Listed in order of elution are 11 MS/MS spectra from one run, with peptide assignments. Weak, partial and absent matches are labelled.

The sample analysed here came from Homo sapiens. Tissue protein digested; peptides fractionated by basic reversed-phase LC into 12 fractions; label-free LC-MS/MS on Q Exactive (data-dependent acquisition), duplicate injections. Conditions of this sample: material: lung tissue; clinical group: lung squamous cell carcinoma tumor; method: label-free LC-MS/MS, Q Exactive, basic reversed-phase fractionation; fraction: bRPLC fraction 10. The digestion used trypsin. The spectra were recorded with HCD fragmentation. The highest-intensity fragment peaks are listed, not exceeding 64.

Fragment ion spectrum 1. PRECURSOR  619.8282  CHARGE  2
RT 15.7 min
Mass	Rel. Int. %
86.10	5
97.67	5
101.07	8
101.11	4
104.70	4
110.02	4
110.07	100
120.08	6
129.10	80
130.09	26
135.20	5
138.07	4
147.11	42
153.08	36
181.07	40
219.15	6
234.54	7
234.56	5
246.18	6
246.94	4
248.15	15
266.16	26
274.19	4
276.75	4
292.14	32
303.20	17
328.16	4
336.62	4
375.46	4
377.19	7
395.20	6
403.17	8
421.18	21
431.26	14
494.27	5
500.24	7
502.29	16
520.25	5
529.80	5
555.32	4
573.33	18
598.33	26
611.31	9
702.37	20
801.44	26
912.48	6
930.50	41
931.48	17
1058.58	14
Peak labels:
ion	m/z
y1 +K	147.11
y2 +V	246.18
y3 +G	303.20
y4 +Q	431.26
y5 +A	502.29
y6 +A	573.33
y7 +E	702.37
y8 +V	801.44
y9 +E	930.50
y10 +K	1058.58
y10(2+)	529.80
b1 +[+43.0058]-H	181.07
y1-H2O	129.10
y1-NH3	130.09
y9-H2O	912.48
b2-NH3	292.14
b3-NH3	421.18
b4-NH3	520.25
a1	153.08
precursor-NH3(2+)	611.31
internal-AAQG	328.16
imm(Q)	101.07
imm(K)	101.11
imm(H)	110.07
Call: [+43.0058]-HKEVEAAQGVK [0.99]
Calculated mass: 1237.6415 Da | Bond coverage: 10 of 10 | Source protein: Eukaryotic translation initiation factor 5B (EIF5B, O60841)

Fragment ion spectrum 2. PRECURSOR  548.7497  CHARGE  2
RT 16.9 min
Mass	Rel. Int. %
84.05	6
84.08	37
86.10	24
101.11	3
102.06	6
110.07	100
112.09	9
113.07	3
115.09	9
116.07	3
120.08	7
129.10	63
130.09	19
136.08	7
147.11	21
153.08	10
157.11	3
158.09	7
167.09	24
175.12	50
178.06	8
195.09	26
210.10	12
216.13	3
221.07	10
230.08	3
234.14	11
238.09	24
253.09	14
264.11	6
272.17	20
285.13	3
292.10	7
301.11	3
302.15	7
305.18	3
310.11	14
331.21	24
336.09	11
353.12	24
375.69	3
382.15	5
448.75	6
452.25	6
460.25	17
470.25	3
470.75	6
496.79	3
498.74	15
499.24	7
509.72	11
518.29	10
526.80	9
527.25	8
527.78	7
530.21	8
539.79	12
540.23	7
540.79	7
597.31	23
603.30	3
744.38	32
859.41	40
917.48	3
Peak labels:
ion	m/z
y1 +R	175.12
y3 +GV	331.21
y4 +E	460.25
y5 +H	597.31
y6 +F	744.38
y7 +D	859.41
y8(2+) +H	498.74
b2 +[+43.0058]-GH	238.09
b3 +D	353.12
y1-H2O	157.11
y1-NH3	158.09
a2	210.10
precursor-NH3(2+)	540.23
internal-HD	253.09
internal-FH	285.13
imm(E-H2O)	84.05
imm(E)	102.06
imm(H)	110.07
imm(R-NH3)	112.09
imm(F)	120.08
Call: [+43.0058]-GHDFHEGVR [0.99]
Calculated mass: 1095.4846 Da | Bond coverage: 7 of 8 | Source protein: 3-hydroxyisobutyryl-CoA hydrolase, mitochondrial (HIBCH, Q6NVY1)

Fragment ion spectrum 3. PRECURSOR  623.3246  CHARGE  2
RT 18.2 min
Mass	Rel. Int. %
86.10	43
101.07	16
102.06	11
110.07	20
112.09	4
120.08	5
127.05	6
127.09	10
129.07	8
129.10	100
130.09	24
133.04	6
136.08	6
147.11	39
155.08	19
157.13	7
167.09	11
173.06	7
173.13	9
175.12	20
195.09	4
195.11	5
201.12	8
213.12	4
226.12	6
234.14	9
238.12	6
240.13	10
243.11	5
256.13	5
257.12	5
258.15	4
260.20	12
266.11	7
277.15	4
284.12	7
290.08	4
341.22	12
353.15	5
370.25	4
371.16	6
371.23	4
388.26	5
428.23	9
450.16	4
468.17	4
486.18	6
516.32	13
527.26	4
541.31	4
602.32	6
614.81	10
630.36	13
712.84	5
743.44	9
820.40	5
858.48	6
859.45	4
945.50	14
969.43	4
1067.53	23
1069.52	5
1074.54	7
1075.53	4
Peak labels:
ion	m/z
y1 +K	147.11
y2 +I	260.20
y3 +Q	388.26
y5 +GA	516.32
y6 +N	630.36
y7 +L	743.44
y9 +SD	945.50
y10 +E	1074.54
y1-H2O	129.10
y1-NH3	130.09
y3-H2O	370.25
y3-NH3	371.23
b2-NH3	284.12
b4-NH3	486.18
b9-NH3	969.43
precursor-NH3(2+)	614.81
internal-NGA	243.11
internal-GAQ	257.12
imm(L/I)	86.10
imm(Q)	101.07
imm(E)	102.06
Call: [+43.0058]-KESDLNGAQIK [0.99]
Calculated mass: 1244.6361 Da | Bond coverage: 8 of 10 | Source protein: Lamin-B1 (LMNB1, P20700)

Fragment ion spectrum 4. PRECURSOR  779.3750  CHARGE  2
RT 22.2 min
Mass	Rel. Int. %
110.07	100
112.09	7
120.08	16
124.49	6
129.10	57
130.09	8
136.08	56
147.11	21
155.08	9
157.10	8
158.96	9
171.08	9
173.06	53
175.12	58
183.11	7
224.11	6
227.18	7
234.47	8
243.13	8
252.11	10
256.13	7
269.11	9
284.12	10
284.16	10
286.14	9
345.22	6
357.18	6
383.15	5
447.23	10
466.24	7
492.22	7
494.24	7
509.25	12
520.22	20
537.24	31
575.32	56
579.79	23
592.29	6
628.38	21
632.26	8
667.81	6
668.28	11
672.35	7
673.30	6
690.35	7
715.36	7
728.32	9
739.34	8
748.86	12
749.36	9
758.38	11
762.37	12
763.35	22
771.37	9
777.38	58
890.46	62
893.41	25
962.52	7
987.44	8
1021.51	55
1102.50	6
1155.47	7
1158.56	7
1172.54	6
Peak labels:
ion	m/z
y1 +K	147.11
y5	575.32
y6 +D	690.35
y7 +S	777.38
y8 +L	890.46
y9 +M	1021.51
y10 +H	1158.56
y10(2+)	579.79
b1 +[+43.0058]-E	173.06
b2 +L	286.14
b4 +NH	537.24
b5 +M	668.28
b8(2+) +LSD	492.22
y1-H2O	129.10
y1-NH3	130.09
y6-H2O	672.35
b3-NH3	383.15
b4-NH3	520.22
b6-H2O	763.35
a4	509.25
internal-NH-CO	224.11
internal-NH	252.11
internal-HM	269.11
imm(H)	110.07
imm(R-NH3)	112.09
Call: [+43.0058]-ELNHMLSDTGNRK [0.99]
Calculated mass: 1556.7365 Da | Bond coverage: 9 of 12 | Source protein: Protein S100-A16 (S100A16, Q96FQ6)

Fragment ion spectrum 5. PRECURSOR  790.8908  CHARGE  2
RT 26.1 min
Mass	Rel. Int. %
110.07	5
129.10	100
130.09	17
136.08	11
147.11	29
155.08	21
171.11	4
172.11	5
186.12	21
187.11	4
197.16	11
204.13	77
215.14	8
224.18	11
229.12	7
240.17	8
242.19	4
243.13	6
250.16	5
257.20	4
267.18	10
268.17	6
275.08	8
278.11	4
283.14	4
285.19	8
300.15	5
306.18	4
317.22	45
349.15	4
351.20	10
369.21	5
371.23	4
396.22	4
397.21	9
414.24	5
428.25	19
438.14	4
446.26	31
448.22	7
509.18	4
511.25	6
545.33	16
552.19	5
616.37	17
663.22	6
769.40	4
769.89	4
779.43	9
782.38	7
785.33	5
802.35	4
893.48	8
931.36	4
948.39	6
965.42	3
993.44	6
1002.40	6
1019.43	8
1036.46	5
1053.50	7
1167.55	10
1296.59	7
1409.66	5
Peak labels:
ion	m/z
y1 +K	147.11
y2 +G	204.13
y3 +L	317.22
y4 +E	446.26
y5 +V	545.33
y6 +A	616.37
y7 +Y	779.43
y8 +N	893.48
y9 +C[+57.0215]	1053.50
y10 +N	1167.55
y11 +E	1296.59
y12 +L	1409.66
b1 +[+43.0058]-K	172.11
b2 +L	285.19
b3 +E	414.24
b6 +NC[+57.0215]N	802.35
b7 +Y	965.42
b8 +A	1036.46
y1-H2O	129.10
y1-NH3	130.09
y2-H2O	186.12
y2-NH3	187.11
y4-H2O	428.25
b2-H2O	267.18
b2-NH3	268.17
b3-H2O	396.22
b3-NH3	397.21
b4-NH3	511.25
b6-NH3	785.33
b7-NH3	948.39
b8-NH3	1019.43
a2	257.20
precursor-NH3(2+)	782.38
internal-AV	171.11
internal-LE-CO	215.14
internal-VE	229.12
internal-LE	243.13
internal-NC[+57.0215]	275.08
internal-NY	278.11
internal-AVE	300.15
internal-NYA	349.15
internal-C[+57.0215]NY	438.14
internal-NYAV	448.22
internal-C[+57.0215]NYA	509.18
internal-NC[+57.0215]NY	552.19
imm(Y)	136.08
Call: [+43.0058]-KLENC[+57.0215]NYAVELGK [0.50]; else [+43.0058]-KIENC[+57.0215]NYAVELGK [0.50]
These differ only by I and L, which have the same mass.

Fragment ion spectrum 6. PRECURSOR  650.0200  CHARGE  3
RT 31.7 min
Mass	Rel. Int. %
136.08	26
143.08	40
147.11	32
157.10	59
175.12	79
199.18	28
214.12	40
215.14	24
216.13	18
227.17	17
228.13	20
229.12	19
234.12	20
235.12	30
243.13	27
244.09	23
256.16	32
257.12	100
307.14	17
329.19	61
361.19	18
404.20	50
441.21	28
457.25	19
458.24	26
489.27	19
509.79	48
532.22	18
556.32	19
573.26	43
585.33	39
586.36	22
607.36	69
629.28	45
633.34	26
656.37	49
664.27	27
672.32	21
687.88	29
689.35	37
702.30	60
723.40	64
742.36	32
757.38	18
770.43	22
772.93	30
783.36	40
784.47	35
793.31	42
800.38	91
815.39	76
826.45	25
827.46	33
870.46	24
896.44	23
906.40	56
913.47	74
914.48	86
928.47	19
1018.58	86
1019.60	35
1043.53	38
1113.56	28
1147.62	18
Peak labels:
ion	m/z
y1 +R	175.12
y5	585.33
y6 +A	656.37
y7 +K	784.47
y9 +PH	1018.58
y9(2+)	509.79
y10 +E	1147.62
y13(2+) +GAV	687.88
y14(2+) +A	723.40
y15(2+) +V	772.93
b1 +[+43.0058]-V	143.08
b2 +N	257.12
b3 +F	404.20
internal-VAG	228.13
internal-NFV	361.19
Call: [+43.0058]-VNFVAGAVEPHKAPALER [0.99]
Calculated mass: 1947.0326 Da | Bond coverage: 11 of 17 | Source protein: V-type proton ATPase 116 kDa subunit a 3 (TCIRG1, Q13488)

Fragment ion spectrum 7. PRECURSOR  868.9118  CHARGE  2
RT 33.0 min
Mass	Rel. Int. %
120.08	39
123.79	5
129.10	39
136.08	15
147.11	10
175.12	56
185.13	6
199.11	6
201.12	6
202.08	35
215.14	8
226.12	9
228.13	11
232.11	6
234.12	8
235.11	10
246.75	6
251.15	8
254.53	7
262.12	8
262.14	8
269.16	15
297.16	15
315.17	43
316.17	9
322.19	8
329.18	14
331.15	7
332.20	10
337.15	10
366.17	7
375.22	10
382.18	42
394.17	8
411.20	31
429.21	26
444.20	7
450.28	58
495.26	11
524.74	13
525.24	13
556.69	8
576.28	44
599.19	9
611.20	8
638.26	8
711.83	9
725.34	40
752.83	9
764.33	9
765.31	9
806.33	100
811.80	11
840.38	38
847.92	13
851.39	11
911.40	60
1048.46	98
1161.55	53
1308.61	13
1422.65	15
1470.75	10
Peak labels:
ion	m/z
y1 +R	175.12
y2 +F	322.19
y3 +K	450.28
y5 +C[+57.0215]D	725.34
y6 +D	840.38
y7 +A	911.40
y8 +H	1048.46
y8(2+)	524.74
y9 +L	1161.55
y10 +F	1308.61
y11 +N	1422.65
y11(2+)	711.83
b2 +[+43.0058]-GT	202.08
b3 +I	315.17
b4 +N	429.21
b5 +F	576.28
b3-H2O	297.16
b4-H2O	411.20
internal-TI	215.14
internal-IN	228.13
internal-NF-CO	234.12
internal-LH	251.15
internal-NF	262.12
internal-TIN	329.18
imm(F)	120.08
y8(2+)+i	525.24
Call: [+43.0058]-GTINFLHADC[+57.0215]DKFR [0.99]
Calculated mass: 1735.8100 Da | Bond coverage: 11 of 13 | Source protein: Endoplasmic reticulum resident protein 44 (ERP44, Q9BS26)

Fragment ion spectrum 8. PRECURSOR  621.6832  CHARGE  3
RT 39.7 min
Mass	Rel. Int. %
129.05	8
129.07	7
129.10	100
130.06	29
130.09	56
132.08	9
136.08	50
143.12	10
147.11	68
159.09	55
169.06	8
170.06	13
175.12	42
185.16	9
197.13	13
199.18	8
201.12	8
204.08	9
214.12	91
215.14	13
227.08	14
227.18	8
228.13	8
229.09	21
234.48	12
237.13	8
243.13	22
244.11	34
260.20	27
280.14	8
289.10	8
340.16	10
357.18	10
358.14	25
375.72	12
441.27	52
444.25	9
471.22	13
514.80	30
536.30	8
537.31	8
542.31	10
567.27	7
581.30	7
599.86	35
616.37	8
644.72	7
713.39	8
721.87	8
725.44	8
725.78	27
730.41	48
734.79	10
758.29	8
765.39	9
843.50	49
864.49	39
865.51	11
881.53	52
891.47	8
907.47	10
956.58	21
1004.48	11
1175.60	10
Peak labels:
ion	m/z
y1 +K	147.11
y2 +L	260.20
y5 +NEL	616.37
y6 +N	730.41
y7 +L	843.50
y8 +L	956.58
y10(2+) +LE	599.86
b2 +[+43.0058]-VH	280.14
b4 +KQ	536.30
b7 +ELE	907.47
y1-H2O	129.10
y1-NH3	130.09
y6-NH3	713.39
internal-NNE	358.14
internal-LNNE	471.22
Call: [+43.0058]-VHKQELELLNNELLK [0.99]
Calculated mass: 1862.0262 Da | Bond coverage: 9 of 14 | Source protein: Angiopoietin-related protein 2 (ANGPTL2, Q9UKU9)

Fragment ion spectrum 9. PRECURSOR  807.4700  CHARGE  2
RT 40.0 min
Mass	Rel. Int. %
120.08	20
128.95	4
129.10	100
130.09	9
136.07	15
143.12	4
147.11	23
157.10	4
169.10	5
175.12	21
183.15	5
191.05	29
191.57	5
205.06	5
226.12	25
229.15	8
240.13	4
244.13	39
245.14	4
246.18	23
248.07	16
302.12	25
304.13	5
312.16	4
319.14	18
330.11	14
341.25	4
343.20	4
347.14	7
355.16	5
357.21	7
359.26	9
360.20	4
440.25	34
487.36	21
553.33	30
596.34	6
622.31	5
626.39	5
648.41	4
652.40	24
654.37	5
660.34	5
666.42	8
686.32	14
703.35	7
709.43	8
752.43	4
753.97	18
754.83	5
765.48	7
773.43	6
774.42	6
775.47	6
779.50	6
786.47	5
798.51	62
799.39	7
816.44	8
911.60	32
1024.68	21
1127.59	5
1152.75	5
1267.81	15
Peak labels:
ion	m/z
y1 +K	147.11
y2 +V	246.18
y3 +L	359.26
y4 +K	487.36
y7 +PVD	798.51
y8 +I	911.60
y9 +I	1024.68
y10 +K	1152.75
y11 +D	1267.81
b1 +[+43.0058]-M[+15.9949]	191.05
b2 +G	248.07
b3 +V	347.14
b6 +DKI	703.35
b7 +I	816.44
b10 +PVD	1127.59
y1-H2O	129.10
y1-NH3	130.09
y2-NH3	229.15
y3-H2O	341.25
b6-NH3	686.32
b7-CH4SO	752.43
b7-NH3	799.39
a3	319.14
precursor-CH4SO(2+)	775.47
internal-PVD	312.16
internal-VDK	343.20
internal-DKI	357.21
internal-PVDK	440.25
internal-PVDKL	553.33
internal-PVDKLV	652.40
Call: [+43.0058]-M[+15.9949]GVDKIIPVDKLVK [0.99]
Calculated mass: 1612.9222 Da | Bond coverage: 11 of 13 | Source protein: Microtubule-associated protein RP/EB family member 1 (MAPRE1, Q15691)

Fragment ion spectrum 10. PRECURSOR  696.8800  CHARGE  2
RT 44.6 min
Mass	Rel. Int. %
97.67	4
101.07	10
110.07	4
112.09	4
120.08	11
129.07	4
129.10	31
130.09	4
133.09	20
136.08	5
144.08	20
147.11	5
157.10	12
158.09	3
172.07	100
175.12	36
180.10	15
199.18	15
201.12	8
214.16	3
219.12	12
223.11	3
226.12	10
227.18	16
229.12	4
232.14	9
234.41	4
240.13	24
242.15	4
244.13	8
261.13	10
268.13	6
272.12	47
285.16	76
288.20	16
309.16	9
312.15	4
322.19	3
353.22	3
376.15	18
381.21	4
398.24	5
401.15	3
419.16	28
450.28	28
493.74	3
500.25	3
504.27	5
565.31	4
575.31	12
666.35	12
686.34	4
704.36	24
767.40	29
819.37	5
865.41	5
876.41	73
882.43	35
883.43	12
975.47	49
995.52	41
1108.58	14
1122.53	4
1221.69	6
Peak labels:
ion	m/z
y1 +R	175.12
y2 +F	322.19
y3 +K	450.28
y4 +D	565.31
y5 +T	666.35
y6 +T	767.40
y7 +D	882.43
y8 +L	995.52
y9 +L	1108.58
y10 +L	1221.69
b1 +[+43.0058]-Q	172.07
b2 +L	285.16
b3 +L	398.24
y1-NH3	158.09
y7-NH3	865.41
b2-NH3	268.13
b3-NH3	381.21
a1	144.08
internal-LL-CO	199.18
internal-LD-CO	201.12
internal-LL	227.18
internal-LD	229.12
internal-DK	244.13
imm(Q)	101.07
imm(R-NH3)	112.09
imm(F)	120.08
Call: [+43.0058]-QLLLDTTDKFR [0.99]
Calculated mass: 1391.7409 Da | Bond coverage: 10 of 10 | Source protein: Spectrin beta chain, non-erythrocytic 2 (SPTBN2, O15020)

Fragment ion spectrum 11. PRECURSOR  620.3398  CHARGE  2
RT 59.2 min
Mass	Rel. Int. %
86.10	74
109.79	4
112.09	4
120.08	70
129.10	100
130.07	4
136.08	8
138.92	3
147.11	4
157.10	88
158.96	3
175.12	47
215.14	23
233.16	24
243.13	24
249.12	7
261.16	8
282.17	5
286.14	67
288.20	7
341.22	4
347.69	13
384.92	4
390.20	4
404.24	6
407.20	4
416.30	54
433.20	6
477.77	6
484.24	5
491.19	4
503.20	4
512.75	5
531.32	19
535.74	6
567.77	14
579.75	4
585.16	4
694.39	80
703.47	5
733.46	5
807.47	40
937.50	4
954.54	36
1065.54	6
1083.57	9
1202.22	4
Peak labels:
ion	m/z
y1 +R	175.12
y2 +L	288.20
y3 +K	416.30
y4 +D	531.32
y5 +Y	694.39
y5(2+)	347.69
y6 +L	807.47
y6(2+)	404.24
y7 +F	954.54
y7(2+)	477.77
y8 +E	1083.57
b1 +[+43.0058]-L	157.10
b2 +E	286.14
b3 +F	433.20
y7-NH3	937.50
a1	129.10
internal-FL-CO	233.16
internal-FL	261.16
internal-EFL	390.20
imm(L/I)	86.10
imm(R-NH3)	112.09
imm(F)	120.08
imm(Y)	136.08
Call: [+43.0058]-LEFLYDKLR [0.99]
Calculated mass: 1238.6659 Da | Bond coverage: 8 of 8 | Source protein: Protein transport protein Sec31A (SEC31A, O94979)